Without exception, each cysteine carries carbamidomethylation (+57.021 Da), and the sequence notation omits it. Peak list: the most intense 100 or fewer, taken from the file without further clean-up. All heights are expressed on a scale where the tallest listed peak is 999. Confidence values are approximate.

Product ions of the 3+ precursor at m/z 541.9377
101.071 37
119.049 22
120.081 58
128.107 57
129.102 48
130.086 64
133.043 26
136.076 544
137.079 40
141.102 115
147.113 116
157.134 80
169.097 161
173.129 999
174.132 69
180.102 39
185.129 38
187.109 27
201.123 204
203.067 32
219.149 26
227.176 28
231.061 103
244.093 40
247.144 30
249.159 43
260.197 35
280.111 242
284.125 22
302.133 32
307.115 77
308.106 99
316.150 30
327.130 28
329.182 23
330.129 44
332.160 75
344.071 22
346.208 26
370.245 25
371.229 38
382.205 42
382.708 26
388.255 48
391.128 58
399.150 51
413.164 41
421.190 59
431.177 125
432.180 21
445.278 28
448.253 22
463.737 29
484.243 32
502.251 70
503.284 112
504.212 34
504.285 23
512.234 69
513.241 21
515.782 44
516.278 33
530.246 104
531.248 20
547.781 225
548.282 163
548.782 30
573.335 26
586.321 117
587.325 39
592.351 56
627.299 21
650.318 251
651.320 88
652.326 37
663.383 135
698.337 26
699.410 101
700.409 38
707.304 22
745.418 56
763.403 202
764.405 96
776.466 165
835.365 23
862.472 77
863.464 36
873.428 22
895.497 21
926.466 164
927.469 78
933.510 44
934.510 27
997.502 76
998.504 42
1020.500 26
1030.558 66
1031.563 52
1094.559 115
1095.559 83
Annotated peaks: 147.113 y_1 +K, 260.197 y_2 +I, 388.255 y_3 +Q, 503.284 y_4 +D, 650.318 y_5 +M[Oxidation], 763.403 y_6 +L, 382.205 y_6^2+, 926.466 y_7 +Y, 463.737 y_7^2+, 997.502 y_8 +A, 1094.559 y_9 +P, 547.781 y_9^2+, 201.123 b_2 +SI, 316.150 b_3 +D, 431.177 b_4 +D, 530.246 b_5 +V, 627.299 b_6 +P, 698.337 b_7 +A, 129.102 y_1-H2O, 130.086 y_1-NH3, 370.245 y_3-H2O, 371.229 y_3-NH3, 586.321 y_5-CH4SO, 862.472 y_7-CH4SO, 933.510 y_8-CH4SO, 1030.558 y_9-CH4SO, 515.782 y_9-CH4SO^2+, 413.164 b_4-H2O, 512.234 b_5-H2O, 173.129 a_2, 502.251 a_5, 141.102 internal PA-CO, 169.097 internal PA, 203.067 internal DD-CO, 231.061 internal DD, 244.093 internal DQ, 330.129 internal DDV, 332.160 internal PAY, 391.128 internal M[Oxidation]DQ, 504.212 internal LM[Oxidation]DQ, 707.304 internal PAYLM[Oxidation]D, 101.071 Imm-Q, 136.076 Imm-Y, 137.079 Imm-Y isotope, 174.132 a_2 isotope, 382.708 y_6^2+ isotope, 432.180 b_4 isotope, 504.285 y_4 isotope, 513.241 b_5-H2O isotope, 531.248 b_5 isotope, 548.282 y_9^2+ isotope, 548.782 y_9^2+ 2nd isotope, 587.325 y_5-CH4SO isotope, 651.320 y_5 isotope, 652.326 y_5 2nd isotope, 764.405 y_6 isotope, 927.469 y_7 isotope, 934.510 y_8-CH4SO isotope, 998.504 y_8 isotope, 1031.563 y_9-CH4SO isotope, 1095.559 y_9 isotope
Best candidate: SIDDVPAYLM[Oxidation]DQIK (high)
Elemental formula: C71H114N16O25S | Calculated monoisotopic mass: 1622.7862 Da | Bond coverage: 12 of 13 | Protein: Inorganic pyrophosphatase (ppa, A0AAW9D400) | Observed mass: 1622.791 Da

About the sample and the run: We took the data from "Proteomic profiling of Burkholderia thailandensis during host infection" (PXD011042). Organisms in this study: Homo sapiens and Burkholderia thailandensis. Recorded for this sample: extract: total lysate (input); fraction: gel band 9. The digestion used trypsin. MS used: Q Exactive.